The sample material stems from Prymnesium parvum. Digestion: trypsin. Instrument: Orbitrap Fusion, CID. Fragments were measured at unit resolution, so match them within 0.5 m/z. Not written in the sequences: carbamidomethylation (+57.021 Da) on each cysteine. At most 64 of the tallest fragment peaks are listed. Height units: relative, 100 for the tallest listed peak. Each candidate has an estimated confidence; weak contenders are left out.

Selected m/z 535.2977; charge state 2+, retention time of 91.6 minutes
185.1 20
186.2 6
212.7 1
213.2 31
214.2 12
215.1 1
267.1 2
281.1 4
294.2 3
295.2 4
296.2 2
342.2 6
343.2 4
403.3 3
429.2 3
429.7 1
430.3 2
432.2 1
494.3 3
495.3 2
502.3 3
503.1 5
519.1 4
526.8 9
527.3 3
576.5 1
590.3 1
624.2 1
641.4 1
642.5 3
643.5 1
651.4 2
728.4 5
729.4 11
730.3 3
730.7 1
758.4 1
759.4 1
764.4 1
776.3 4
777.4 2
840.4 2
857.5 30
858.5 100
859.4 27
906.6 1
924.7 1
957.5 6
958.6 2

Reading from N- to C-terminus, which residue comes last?
K (lysine).

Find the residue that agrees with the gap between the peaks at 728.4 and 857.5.
Difference 129.1, in line with glutamate (E) (residue mass 129.0).

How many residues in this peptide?
9 residues long.

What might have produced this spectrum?
* IVESFSLFK (0.99)

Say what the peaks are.
185.1: a(2)
213.2: b(2)
294.2: y(2)
342.2: b(3)
494.3: y(4)
728.4: y(6)
776.3: b(7)
777.4: b(7) 13C
840.4: y(7)-NH3
857.5: y(7)

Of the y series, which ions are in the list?
y2, y4, y6 and y7.

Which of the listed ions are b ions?
b2, b3 and b7.

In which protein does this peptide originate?
Eukaryotic translation initiation factor 4E (AB1Y20_005952, A0AB34J4E2), residues 84 to 92.

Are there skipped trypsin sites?
No.